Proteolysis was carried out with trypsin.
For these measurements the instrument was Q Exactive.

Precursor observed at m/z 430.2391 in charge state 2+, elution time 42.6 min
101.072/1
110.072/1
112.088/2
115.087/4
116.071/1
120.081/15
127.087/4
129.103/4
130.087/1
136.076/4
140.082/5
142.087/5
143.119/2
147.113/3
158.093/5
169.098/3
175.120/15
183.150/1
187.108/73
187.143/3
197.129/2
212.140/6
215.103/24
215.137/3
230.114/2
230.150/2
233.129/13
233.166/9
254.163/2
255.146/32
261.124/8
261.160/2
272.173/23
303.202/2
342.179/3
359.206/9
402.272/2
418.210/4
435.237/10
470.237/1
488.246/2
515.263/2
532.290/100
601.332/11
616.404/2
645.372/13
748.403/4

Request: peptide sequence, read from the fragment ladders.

Since the precursor at m/z 430.2391 has charge 2+, its neutral mass is 858.464 Da.

y ladder, read from the C-terminal end, beginning with water plus a proton (19.018):
y1 175.120: +156.102 = R
y2 272.173: +97.053 = P
y3 435.237: +163.064 = Y
y4 532.290: +97.053 = P
y5 645.372: +113.082 = L/I
Taking the last y ion from MH+ leaves 214.10 = perhaps D + V (order unknown)

Result: (214.10 Da)LPYPR, incomplete where a mass is shown. I and L are not distinguished.

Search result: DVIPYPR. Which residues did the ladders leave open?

214.10 Da is DV, whose residues add up to 214.095.
Calculated mass 858.460 Da; observed 858.464 Da.

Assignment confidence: near certain
Fragment annotation:
y1: 175.120
y2: 272.173
y3: 435.237
y4: 532.290
y5: 645.372
b2: 215.103
y1-NH3: 158.093
y2-H2O: 254.163
y2-NH3: 255.146
y3-NH3: 418.210
y4-NH3: 515.263
a2: 187.108
int(PY-CO): 233.129
int(PY): 261.124
immonium R-NH3: 112.088
immonium Y: 136.076